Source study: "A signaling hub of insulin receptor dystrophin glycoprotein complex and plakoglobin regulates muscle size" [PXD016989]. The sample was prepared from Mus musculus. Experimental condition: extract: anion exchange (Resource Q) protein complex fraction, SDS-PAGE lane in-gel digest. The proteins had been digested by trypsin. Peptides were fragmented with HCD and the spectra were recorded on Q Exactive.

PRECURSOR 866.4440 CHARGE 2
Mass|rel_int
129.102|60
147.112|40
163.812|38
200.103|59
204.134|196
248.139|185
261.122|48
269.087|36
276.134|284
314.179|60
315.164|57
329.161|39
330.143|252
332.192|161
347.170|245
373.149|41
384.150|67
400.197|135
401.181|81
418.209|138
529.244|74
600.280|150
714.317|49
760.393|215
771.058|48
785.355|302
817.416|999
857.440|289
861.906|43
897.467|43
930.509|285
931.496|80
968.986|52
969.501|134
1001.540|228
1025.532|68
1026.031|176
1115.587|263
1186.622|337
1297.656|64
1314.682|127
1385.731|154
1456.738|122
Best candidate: QFAAQANAIGPW(+31.99)IQGK (probable)
Modifications: dioxidation on W12
Calculated mass: 1730.8740 Da
Matched intensity: 88%
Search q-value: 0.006
From protein: Alpha-actinin-3 (Actn3, O88990)
Location: 647-662
Taxon: Mus musculus
Neutral mass: 1730.873 Da
Residues the ladder does not order: Q1-F2, P11-I13
Peak assignments: y1-H2O at 129.10 | y1 at 147.11 | internal AQ at 200.10 | y2 at 204.13 | a2 at 248.14 | b2 at 276.13 | y3-H2O at 314.18 | y3-NH3 at 315.16 | b3-H2O at 329.16 | b3-NH3 at 330.14 | y3 at 332.19 | b3 at 347.17 | internal GPW(+31.99) at 373.15 | b4-H2O at 400.20 | b4-NH3 at 401.18 | b4 at 418.21 | b5-NH3 at 529.24 | b6-NH3 at 600.28 | b7-NH3 at 714.32 | y6 at 760.39 | b8-NH3 at 785.36 | y7 at 817.42 | p-H2O^2 at 857.44 | b9-H2O at 897.47 | y8 at 930.51 | y9 at 1001.54 | y10 at 1115.59 | y11 at 1186.62 | y12-NH3 at 1297.66 | y12 at 1314.68 | y13 at 1385.73 | y14 at 1456.74